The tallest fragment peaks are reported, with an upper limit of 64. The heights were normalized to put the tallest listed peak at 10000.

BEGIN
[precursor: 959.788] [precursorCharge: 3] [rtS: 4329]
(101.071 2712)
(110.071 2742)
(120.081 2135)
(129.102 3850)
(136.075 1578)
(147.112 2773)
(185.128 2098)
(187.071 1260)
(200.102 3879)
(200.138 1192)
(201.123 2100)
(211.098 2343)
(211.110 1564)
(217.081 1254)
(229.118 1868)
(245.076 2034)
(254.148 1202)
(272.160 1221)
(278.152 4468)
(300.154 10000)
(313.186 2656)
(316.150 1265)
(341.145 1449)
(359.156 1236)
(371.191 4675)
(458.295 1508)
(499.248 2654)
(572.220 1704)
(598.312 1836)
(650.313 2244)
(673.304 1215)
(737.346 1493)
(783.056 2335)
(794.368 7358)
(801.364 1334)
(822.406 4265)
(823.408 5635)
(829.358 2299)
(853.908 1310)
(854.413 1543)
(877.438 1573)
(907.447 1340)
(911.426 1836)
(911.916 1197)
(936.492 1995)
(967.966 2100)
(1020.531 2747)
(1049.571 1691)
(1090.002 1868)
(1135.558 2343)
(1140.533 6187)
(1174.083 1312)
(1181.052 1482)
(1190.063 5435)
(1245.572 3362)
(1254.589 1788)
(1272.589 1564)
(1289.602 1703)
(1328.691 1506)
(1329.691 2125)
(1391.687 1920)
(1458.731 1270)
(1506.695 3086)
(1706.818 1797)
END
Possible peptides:
1. ADIAQVTDELDSLDQQDLIGSKEDMK - 0.90
Formula: C119H197N31O49S
Source protein: Cytohesin-1-like (LOC116295042, A0A6P8I142)
Location: 45-70
Precursor neutral mass: 2876.342 Da
Matched peaks: 147.112: y1, 278.152: y2, 650.313: y5, 737.346: y6, 794.368: y7, 907.447: y8, 1020.531: y9, 1135.558: y10, 1391.687: y12, 1506.695: y13, 1706.818: y15, 853.908: y15(2+), 911.426: y16(2+), 967.966: y17(2+), 1090.002: y19(2+), 1140.533: y20(2+), 1190.063: y21(2+), 1289.602: y23(2+), 187.071: b2, 300.154: b3, 371.191: b4, 499.248: b5, 598.312: b6, 129.102: y1-H2O, 1181.052: y21-H2O(2+), 1245.572: y22-NH3(2+), 272.160: a3, 185.128: int(IA), 200.102: int(AQ), 201.123: int(VT), 217.081: int(TD), 229.118: int(DI), 245.076: int(DE), 313.186: int(IAQ), 316.150: int(VTD), 101.071: Imm-Q, 854.413: y15(2+) M+1

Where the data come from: The specimen is from Actinia fragacea. The digest was prepared with trypsin. The experiment used Q Exactive HF as its mass spectrometer.